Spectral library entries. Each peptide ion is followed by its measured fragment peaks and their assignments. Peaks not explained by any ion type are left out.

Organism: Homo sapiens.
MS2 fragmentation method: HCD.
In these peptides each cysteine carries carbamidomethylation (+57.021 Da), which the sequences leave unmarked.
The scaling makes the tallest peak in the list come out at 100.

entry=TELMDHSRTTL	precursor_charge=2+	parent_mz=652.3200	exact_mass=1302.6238
mass,RelativeIntensity,ion
1073.54,38,y9
960.46,60,y8
829.42,59,y7
714.39,51,y6
643.31,25,precursor-H2O²⁺
601.80,17,y10²⁺
586.77,11,b10²⁺
577.33,27,y5
537.27,53,y9²⁺
528.76,4,y9-NH3²⁺
528.27,4,y9-H2O²⁺
490.30,10,y4
485.73,8,b8²⁺
480.74,16,y8²⁺
415.21,11,y7²⁺
357.70,10,y6²⁺
344.18,32,b3
233.15,4,y2
231.10,100,b2
215.14,6,y2-H2O
203.10,53,a2
132.10,24,y1
110.07,19,imm H
102.06,9,imm E
Probability: 0.99

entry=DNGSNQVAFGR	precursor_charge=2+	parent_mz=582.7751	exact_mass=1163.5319
mass,RelativeIntensity,ion
935.47,47,y9
918.45,5,y9-NH3
878.45,23,y8
791.42,40,y7
774.39,8,y7-NH3
677.37,33,y6
660.35,10,y6-NH3
599.21,6,b6-NH3
549.31,57,y5
471.15,6,b5-NH3
470.16,4,b5-H2O
450.25,100,y4
379.21,34,y3
357.10,6,b4-NH3
356.12,4,b4-H2O
287.10,12,b3
270.07,6,b3-NH3
269.09,5,b3-H2O
243.11,5,int. NQ
232.14,28,y2
230.08,25,b2
215.11,6,y2-NH3
213.05,7,b2-NH3
212.07,7,b2-H2O
202.08,7,a2
175.12,11,y1
158.09,4,y1-NH3
120.08,14,imm F
101.07,5,imm Q
Probability: 0.99

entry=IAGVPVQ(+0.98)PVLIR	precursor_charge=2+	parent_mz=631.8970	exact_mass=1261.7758
mass,RelativeIntensity,ion
1078.67,4,y10
922.58,100,y8
825.53,4,y7
726.45,14,y6
635.38,2,int. PVQ(+0.98)PVL
597.41,37,y5
580.39,1,y5-NH3
461.79,2,y8²⁺
341.22,4,b4
326.17,6,int. PVQ(+0.98)
313.22,30,a4
310.21,1,int. PVL
296.20,1,int. VPV
288.20,1,y2
242.15,54,b3
228.14,5,int. AGV
227.18,2,int. LI
199.18,2,int. LI-CO
197.13,10,int. VP
185.13,32,b2
175.12,8,y1
169.13,12,int. VP-CO
157.13,12,a2
Probability: 0.99

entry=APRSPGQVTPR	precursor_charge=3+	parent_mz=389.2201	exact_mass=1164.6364
mass,RelativeIntensity,ion
694.36,69,b7
666.37,18,a7
657.37,12,y6
640.34,16,y6-NH3
623.32,17,int. PRSPGQ
600.35,20,y5
583.32,50,y5-NH3
566.30,57,b6
547.81,69,y10²⁺
539.29,65,y10-NH3²⁺
538.31,11,a6
499.28,18,y9²⁺
495.27,20,int. PRSPG
490.77,19,y9-NH3²⁺
472.29,100,y4
454.28,11,y4-H2O
412.23,29,b4
373.22,87,y3
347.68,12,b7²⁺
341.19,11,int. PRS
339.18,12,b7-NH3²⁺
291.67,13,y5-H2O²⁺
283.66,10,b6²⁺
272.17,60,y2
255.14,34,b5²⁺
254.16,17,y2-H2O
175.12,39,y1
141.10,11,a2
112.09,11,imm R-NH3
101.07,26,imm Q
Probability: 0.99

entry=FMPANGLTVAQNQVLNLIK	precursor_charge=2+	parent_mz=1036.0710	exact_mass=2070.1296
mass,RelativeIntensity,ion
1793.02,9,y17
1624.93,14,y15
1510.88,22,y14
1453.87,11,y13
1340.78,73,y12
1323.76,6,y12-NH3
1239.74,43,y11
1140.67,100,y10
1123.65,7,y10-NH3
1069.63,32,y9
1052.61,10,y9-NH3
941.58,27,y8
897.01,75,y17²⁺
888.51,31,y17-NH3²⁺
888.01,17,y17-H2O²⁺
827.53,9,y7
714.33,9,b7-NH3
699.47,13,y6
601.24,12,b6-NH3
600.40,33,y5
554.29,16,int. PANGLT
487.32,33,y4
453.25,30,int. PANGL
373.28,14,y3
341.22,9,int. QVL
340.16,33,int. PANG
285.15,9,int. NGL
283.14,55,int. PAN
279.12,21,b2
260.20,20,y2
251.12,41,a2
243.11,6,int. QN
228.13,10,int. QV
169.10,26,int. PA
147.11,19,y1
141.10,14,int. PA-CO
130.09,7,y1-NH3
129.10,8,y1-H2O
120.08,25,imm F
Probability: 0.99

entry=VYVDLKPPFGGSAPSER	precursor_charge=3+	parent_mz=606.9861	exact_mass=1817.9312
mass,RelativeIntensity,ion
1101.53,93,y11
1083.52,3,y11-H2O
1004.48,16,y10
907.43,6,y9
778.91,9,y15²⁺
760.36,13,y8
729.37,7,y14²⁺
703.34,2,y7
646.32,3,y6
615.32,8,y12²⁺
559.29,3,y5
551.27,100,y11²⁺
502.74,9,y10²⁺
494.23,3,y10-NH3²⁺
488.25,12,y4
378.17,7,int. YVD
263.14,27,b2
245.13,3,b2-H2O
244.63,2,y4²⁺
242.19,10,int. LK
235.14,64,a2
215.10,8,int. VD
187.11,6,int. VD-CO
175.12,13,y1
136.08,83,imm Y
120.08,68,imm F
Probability: 0.99